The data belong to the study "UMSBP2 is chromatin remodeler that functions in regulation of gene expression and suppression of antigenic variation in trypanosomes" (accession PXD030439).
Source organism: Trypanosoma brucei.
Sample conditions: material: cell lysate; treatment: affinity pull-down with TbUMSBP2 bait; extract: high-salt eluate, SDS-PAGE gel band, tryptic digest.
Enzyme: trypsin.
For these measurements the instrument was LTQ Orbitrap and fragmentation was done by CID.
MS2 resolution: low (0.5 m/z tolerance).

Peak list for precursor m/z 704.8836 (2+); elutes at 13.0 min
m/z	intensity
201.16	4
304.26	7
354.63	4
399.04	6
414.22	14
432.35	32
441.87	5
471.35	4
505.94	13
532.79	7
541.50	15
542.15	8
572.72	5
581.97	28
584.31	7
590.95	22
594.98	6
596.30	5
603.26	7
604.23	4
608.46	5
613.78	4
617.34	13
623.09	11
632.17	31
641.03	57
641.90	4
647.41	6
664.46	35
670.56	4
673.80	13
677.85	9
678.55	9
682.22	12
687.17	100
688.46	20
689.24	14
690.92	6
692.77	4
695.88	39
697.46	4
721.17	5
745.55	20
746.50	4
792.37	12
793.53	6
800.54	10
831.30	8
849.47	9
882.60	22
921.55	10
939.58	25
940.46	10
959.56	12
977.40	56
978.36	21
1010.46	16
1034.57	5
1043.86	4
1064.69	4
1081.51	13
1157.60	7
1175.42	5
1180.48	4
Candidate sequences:
- VEVAAGHGAGKPTSK (almost certain, 99%)
PTMs: none; Error: +4.0 ppm; Explained intensity: 58%; Bonds covered: 11 of 14; Species: Trypanosoma brucei; Neutral mass: 1407.753 Da; Order not shown by the fragments: V1-E2, P12-S14
Peak assignments: 432.35 y4, 617.34 y6, 688.46 y7, 745.55 y8, 882.60 y9, 441.87 y9 2+, 939.58 y10, 1010.46 y11, 505.94 y11 2+, 1081.51 y12, 541.50 y12 2+, 590.95 y13 2+, 664.46 b7, 792.37 b9, 849.47 b10, 977.40 b11, 632.17 b14 2+, 414.22 y4-H2O, 670.56 y7-H2O, 921.55 y10-H2O, 1064.69 y12-NH3, 581.97 y13-H2O 2+, 959.56 b11-H2O, 1157.60 b13-H2O, 201.16 a2, 695.88 precursor-H2O 2+, 746.50 y8 M+1, 793.53 b9 M+1, 940.46 y10 M+1, 978.36 b11 M+1